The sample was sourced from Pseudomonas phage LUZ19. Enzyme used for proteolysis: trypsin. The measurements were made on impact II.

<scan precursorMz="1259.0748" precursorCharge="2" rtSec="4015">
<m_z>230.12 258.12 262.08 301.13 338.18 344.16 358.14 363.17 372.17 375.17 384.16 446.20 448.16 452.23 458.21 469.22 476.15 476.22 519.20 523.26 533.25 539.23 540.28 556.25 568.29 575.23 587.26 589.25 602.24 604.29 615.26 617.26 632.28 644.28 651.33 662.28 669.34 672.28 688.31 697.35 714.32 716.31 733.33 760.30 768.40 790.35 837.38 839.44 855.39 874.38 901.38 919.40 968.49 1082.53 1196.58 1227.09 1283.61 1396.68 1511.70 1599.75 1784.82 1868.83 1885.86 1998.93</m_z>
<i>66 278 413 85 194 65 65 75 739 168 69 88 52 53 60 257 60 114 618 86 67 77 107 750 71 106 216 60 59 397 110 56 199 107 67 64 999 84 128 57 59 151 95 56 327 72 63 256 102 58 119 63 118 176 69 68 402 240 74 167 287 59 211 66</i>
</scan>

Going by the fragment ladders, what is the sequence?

A precursor at m/z 1259.0748 with charge 2+ means a neutral mass of 2516.135 Da.

y series read C-terminus first; origin at water plus a proton (19.018):
y2 338.18: +319.16 = a gap (could be R + Y, in either order)
y3 469.22: +131.04 = M
y4 556.25: +87.03 = S
y5 669.34: +113.09 = L/I
y6 768.40: +99.06 = V
y7 839.44: +71.04 = A
y8 968.49: +129.05 = E
y9 1082.53: +114.04 = N
y10 1196.58: +114.05 = N
y11 1283.61: +87.03 = S
y12 1396.68: +113.07 = L/I
y13 1511.70: +115.02 = D
y(n) 1885.86: +374.16 = a gap, left open
y(n) 1998.93: +113.07 = L/I
Gap from the last y ion to MH+: 518.21 = a gap, left open

The b series is read from the N-terminus and starts from a proton (1.007):
b2 258.12: +257.11 = a gap (could be A + W, or E + Q, in either order)
b3 372.17: +114.05 = N
b4 519.20: +147.03 = M(+15.99)
b5 632.28: +113.08 = L/I
b6 733.33: +101.05 = T
b7 790.35: +57.02 = G
b8 919.40: +129.05 = E

From b 919.40, y 1511.70 and the neutral mass: 87.05 = S

Reading, N- to C-terminus: [257.11 Da]NM[+15.9949]LTGESDLSNNEAVLSM[319.16 Da] (unresolved stretches are given as masses). Leu and Ile weigh the same, so both are written L.

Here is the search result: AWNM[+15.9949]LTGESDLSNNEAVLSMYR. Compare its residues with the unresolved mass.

- AW: calculated 257.116, observed 257.11
- YR: calculated 319.164, observed 319.16
Its calculated mass is 2516.131 Da, and the precursor gives 2516.135.

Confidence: 99%
Fragment matches: 258.12: b2 | 262.08: internal NM[+15.9949] | 301.13: internal WN | 338.18: y2 | 372.17: b3 | 375.17: internal NM[+15.9949]L | 448.16: internal WNM[+15.9949] | 469.22: y3 | 476.22: internal NM[+15.9949]LT | 519.20: b4 | 539.23: y4-NH3 | 556.25: y4 | 568.29: b5-CH4SO | 604.29: a5 | 615.26: b5-NH3 | 632.28: b5 | 651.33: y5-H2O | 669.34: y5 | 716.31: b6-NH3 | 733.33: b6 | 768.40: y6 | 790.35: b7 | 839.44: y7 | 855.39: y15-H2O(2+) | 901.38: b8-H2O | 919.40: b8 | 968.49: y8 | 1082.53: y9 | 1196.58: y10 | 1283.61: y11 | 1396.68: y12 | 1511.70: y13 | 1784.82: y16 | 1868.83: y17-NH3 | 1885.86: y17 | 1998.93: y18